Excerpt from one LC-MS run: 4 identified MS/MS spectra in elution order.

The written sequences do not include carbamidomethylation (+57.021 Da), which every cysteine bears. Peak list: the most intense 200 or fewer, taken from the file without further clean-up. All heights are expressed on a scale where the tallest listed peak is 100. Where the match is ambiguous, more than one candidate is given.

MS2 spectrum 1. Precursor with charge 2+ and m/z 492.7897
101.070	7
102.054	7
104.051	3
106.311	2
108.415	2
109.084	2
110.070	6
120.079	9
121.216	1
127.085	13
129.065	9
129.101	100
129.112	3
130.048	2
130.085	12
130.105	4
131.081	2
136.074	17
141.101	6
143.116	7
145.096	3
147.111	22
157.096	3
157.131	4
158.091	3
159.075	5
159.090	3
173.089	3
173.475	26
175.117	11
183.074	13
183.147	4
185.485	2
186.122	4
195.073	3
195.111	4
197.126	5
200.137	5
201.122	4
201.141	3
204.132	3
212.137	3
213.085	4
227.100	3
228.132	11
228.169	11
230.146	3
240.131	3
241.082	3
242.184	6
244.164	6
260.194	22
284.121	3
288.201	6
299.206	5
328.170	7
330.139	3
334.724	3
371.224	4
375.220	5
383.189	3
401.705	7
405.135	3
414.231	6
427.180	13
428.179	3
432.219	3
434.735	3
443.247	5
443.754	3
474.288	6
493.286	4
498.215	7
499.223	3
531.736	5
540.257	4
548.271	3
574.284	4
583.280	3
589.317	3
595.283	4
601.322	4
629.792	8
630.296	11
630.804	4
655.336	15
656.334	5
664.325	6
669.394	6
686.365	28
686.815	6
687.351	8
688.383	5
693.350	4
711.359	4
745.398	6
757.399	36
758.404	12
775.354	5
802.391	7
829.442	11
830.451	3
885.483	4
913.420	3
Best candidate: VKAPDVDIK
Confidence: confident, 99%
Modified residues: none
Calculated monoisotopic mass: 983.5651 Da
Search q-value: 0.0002
Peaks accounted for: y1-H2O (129.101), y7 (757.399), y6 (686.365), y1 (147.111), y2 (260.194), int PDVD (427.180), y7 isotope (758.404), y1-NH3 (130.085), b2 (228.169), y2-H2O (242.184), y4 (474.288), b3 (299.206), y3 (375.220), y8^2 (443.247), int PDVDI (540.257), int APD (284.121), y5 (589.317), y8-NH3^2 (434.735), int APDV (383.189)

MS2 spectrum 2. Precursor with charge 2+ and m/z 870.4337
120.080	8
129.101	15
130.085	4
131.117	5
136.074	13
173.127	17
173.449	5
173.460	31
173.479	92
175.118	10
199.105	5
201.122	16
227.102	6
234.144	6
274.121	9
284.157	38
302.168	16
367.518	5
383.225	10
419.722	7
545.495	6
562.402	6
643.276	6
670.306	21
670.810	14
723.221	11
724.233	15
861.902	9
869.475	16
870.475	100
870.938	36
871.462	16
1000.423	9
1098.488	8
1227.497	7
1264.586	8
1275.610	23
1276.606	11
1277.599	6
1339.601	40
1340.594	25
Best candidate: SLTVPELTQQM(ox)FDSK
Confidence: fairly confident, 90%
Modified residues: oxidation on M11
Calculated monoisotopic mass: 1738.8448 Da
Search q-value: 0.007
Peaks accounted for: y11 (1339.601), b3-H2O (284.157), y11 isotope (1340.594), y11-CH4SO (1275.610), y11^2 (670.306), a2 (173.127), b2 (201.122), b3 (302.168), y1-H2O (129.101), y11^2 isotope (670.810), y11-CH4SO isotope (1276.606), b4-H2O (383.225), y8 (1000.423), precursor-NH3^2 (861.902), imm F (120.080), y11-CH4SO 2nd isotope (1277.599), y2 (234.144), y5 (643.276), int PE (227.102), int PE-CO (199.105), y1-NH3 (130.085)

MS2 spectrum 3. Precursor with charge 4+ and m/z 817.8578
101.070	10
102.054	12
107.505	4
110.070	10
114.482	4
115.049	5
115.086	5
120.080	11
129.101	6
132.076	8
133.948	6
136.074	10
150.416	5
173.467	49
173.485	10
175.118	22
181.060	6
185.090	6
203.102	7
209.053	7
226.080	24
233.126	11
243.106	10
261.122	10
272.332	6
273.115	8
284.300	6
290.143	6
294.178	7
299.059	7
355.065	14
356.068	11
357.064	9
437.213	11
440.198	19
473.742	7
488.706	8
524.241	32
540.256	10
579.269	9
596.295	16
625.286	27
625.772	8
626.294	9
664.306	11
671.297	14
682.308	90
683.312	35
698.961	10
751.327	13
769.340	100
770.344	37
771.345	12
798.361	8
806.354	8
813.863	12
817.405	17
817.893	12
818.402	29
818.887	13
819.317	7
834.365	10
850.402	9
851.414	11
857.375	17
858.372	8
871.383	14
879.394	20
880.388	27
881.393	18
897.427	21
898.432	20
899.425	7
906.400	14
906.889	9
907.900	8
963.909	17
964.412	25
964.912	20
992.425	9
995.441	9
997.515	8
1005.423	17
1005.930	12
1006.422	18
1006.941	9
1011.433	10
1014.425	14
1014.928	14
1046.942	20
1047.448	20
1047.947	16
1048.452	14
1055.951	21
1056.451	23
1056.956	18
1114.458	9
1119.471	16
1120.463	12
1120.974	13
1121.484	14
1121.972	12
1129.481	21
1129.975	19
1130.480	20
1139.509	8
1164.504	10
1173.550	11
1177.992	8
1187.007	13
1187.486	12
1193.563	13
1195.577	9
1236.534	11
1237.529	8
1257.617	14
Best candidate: MTVAHMWFDNQIHEADTTENQSGTSFDR
Confidence: confident, 99%
Modified residues: none
Calculated monoisotopic mass: 3267.3986 Da
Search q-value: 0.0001
Peaks accounted for: y7 (769.340), y6 (682.308), y7 isotope (770.344), y6 isotope (683.312), y4 (524.241), y8-NH3 (880.388), y5 (625.286), b16^2 isotope (964.412), b18-H2O^2 isotope (1056.451), y1 (175.118), b19^2 (1129.481), b18-H2O^2 (1055.951), y8-H2O (879.394), b19^2 2nd isotope (1130.480), b16^2 2nd isotope (964.912), b19^2 isotope (1129.975), y8-H2O^2 (440.198), b18-H2O^2 2nd isotope (1056.956), y8-NH3 isotope (881.393), b17-H2O^2 (1005.423), b7 (857.375), b16^2 (963.909), b9 (1119.471), b15^2 (906.400), b17^2 (1014.425), b17^2 isotope (1014.928), b6 (671.297), y7-H2O (751.327), y7 2nd isotope (771.345), b17-H2O^2 isotope (1005.930), imm E (102.054), y6-H2O (664.306), imm F (120.080), y3 (437.213), b5 (540.256), int NQ (243.106), imm Q (101.070), y9 (1011.433), imm H (110.070), y5 isotope (626.294), b20-NH3^2 (1177.992), b13^2 (806.354), b7 isotope (858.372), y2-NH3 (273.115), int TT (203.102), y2 (290.143), int TT-H2O (185.090)

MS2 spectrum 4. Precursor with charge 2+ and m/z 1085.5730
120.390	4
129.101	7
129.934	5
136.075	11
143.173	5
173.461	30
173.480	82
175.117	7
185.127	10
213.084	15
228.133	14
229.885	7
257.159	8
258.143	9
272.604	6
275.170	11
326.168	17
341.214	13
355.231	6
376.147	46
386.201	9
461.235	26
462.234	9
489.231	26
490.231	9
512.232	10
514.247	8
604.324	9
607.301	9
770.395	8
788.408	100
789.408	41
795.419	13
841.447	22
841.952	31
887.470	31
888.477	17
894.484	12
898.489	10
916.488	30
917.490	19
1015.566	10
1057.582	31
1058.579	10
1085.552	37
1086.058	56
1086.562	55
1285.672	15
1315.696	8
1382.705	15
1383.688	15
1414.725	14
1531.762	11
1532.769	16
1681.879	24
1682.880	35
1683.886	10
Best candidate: YPDLPGLEDLGIVPSSIEQK
Confidence: fairly confident, 90%
Modified residues: none
Calculated monoisotopic mass: 2169.1205 Da
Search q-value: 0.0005
Peaks accounted for: y7 (788.408), precursor^2 isotope (1086.058), precursor^2 2nd isotope (1086.562), b3 (376.147), y7 isotope (789.408), precursor^2 (1085.552), y16 isotope (1682.880), y16^2 isotope (841.952), y10 (1057.582), y8 (887.470), b4 (489.231), a4 (461.235), y16 (1681.879), y16^2 (841.447), y8 isotope (888.477), int PDL (326.168), b13 (1382.705), int PD (213.084), y13 (1414.725), y2 (275.170), imm Y (136.075), int PGLED (512.232), y16 2nd isotope (1683.886), y10 isotope (1058.579), y2-NH3 (258.143), a4 isotope (462.234), y5 (604.324), y3-H2O (386.201), b4 isotope (490.231), y2-H2O (257.159), y7-H2O (770.395), int PSSIE (514.247), y1-H2O (129.101)

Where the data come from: The sample originates from Labeo rohita. Experimental condition: material: intestine tissue; treatment: vehicle (PBS injection); time: 48 hours post infection. Peptides were produced with trypsin as the protease. MS2 spectra: HCD, acquired on Orbitrap Fusion.